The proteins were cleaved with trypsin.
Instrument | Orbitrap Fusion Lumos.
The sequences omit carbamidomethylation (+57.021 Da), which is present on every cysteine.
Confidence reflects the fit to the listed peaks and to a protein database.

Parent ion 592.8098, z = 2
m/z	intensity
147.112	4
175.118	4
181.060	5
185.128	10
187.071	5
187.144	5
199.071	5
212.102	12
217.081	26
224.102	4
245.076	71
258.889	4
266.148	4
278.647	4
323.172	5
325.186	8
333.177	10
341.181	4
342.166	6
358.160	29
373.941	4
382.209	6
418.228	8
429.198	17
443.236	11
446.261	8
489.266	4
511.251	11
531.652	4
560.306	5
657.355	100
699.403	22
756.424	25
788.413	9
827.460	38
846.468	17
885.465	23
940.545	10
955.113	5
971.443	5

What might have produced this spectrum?
DEIAVPNIGEK, 99%

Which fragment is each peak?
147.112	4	y1
175.118	4	unknown
181.060	5	unknown
185.128	10	IA internal
187.071	5	GE internal
187.144	5	unknown
199.071	5	unknown
212.102	12	PN internal
217.081	26	a2
224.102	4	unknown
245.076	71	b2
258.889	4	unknown
266.148	4	unknown
278.647	4	unknown
323.172	5	unknown
325.186	8	PNI internal
333.177	10	y3
341.181	4	unknown
342.166	6	unknown
358.160	29	b3
373.941	4	unknown
382.209	6	AVPN internal
418.228	8	unknown
429.198	17	b4
443.236	11	unknown
446.261	8	y4
489.266	4	unknown
511.251	11	PNIGE internal
531.652	4	unknown
560.306	5	y5
657.355	100	y6
699.403	22	unknown
756.424	25	y7
788.413	9	unknown
827.460	38	y8
846.468	17	unknown
885.465	23	unknown
940.545	10	y9
955.113	5	unknown
971.443	5	unknown

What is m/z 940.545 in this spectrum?
Ion y9 is the peak at m/z 940.545: the last 9 residues (IAVPNIGEK), charge 1+.